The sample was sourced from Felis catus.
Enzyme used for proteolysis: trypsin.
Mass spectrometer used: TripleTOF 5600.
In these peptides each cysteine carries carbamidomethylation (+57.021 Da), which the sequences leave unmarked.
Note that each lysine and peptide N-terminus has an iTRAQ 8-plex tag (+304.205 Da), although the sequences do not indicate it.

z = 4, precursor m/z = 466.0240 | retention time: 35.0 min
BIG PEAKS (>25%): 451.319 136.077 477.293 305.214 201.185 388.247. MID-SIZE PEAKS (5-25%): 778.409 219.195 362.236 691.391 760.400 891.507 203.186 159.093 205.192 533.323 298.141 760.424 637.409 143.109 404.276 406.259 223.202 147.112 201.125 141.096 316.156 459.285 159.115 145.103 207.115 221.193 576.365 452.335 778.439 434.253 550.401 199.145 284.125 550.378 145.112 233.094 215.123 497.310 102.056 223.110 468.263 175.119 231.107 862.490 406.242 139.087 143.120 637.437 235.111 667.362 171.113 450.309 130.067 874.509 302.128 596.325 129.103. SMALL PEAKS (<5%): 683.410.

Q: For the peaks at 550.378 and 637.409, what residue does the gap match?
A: The gap comes to 87.031. The residue that fits is serine (S), residue mass 87.032.

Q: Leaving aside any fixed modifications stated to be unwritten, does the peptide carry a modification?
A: None.

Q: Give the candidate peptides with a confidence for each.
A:
* TAVDSLVAYSVK | 0.99

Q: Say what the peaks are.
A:
136.077 immonium Y
305.214 intact tag
406.259 b1+
451.319 y1+
459.285 b2-H2O+
477.293 b2+
550.378 y2+
576.365 b3+
637.409 y3+
691.391 b4+
760.424 b5-H2O+
778.439 b5+
891.507 b6+

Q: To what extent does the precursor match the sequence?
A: theoretical_mz=466.0277; error=-8.0 ppm.

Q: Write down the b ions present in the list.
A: b1, b2, b3, b4, b5 and b6.

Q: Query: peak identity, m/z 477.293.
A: At m/z 477.293: b2+, corresponding to the first 2 residues (TA), charge 1+.